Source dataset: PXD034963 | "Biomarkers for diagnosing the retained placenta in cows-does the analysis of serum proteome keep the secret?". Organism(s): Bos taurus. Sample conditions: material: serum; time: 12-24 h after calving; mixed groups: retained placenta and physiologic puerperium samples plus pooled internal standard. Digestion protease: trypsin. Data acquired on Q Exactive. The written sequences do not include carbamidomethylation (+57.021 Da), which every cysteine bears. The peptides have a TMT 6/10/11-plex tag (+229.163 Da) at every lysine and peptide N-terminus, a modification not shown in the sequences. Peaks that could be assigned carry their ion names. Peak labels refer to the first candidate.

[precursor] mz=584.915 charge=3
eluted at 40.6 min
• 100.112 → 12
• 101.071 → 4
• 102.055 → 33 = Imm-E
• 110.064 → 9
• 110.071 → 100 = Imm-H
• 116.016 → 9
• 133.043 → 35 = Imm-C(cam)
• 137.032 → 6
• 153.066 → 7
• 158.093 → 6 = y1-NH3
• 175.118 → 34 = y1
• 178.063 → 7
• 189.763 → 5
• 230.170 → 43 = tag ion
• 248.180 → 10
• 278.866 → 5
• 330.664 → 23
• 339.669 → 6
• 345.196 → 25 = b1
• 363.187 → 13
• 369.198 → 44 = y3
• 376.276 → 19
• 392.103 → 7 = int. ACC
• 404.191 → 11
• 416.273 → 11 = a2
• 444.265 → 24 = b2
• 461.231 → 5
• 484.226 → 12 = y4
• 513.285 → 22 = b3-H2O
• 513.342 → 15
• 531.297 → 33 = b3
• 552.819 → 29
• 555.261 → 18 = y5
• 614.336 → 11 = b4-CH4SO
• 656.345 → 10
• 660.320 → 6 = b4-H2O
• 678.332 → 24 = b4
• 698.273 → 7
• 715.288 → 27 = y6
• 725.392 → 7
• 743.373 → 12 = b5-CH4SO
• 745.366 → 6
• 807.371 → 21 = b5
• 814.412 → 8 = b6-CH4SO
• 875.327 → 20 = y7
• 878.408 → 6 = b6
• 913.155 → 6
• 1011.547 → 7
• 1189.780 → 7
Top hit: DVSM(+15.99)EACCADGHR, 0.99
Chemical formula: C64[13C]4H110N21[15N]O26S3
Calculated monoisotopic mass: 1751.7228 Da
Organism: Bos taurus
Precursor neutral mass: 1751.723 Da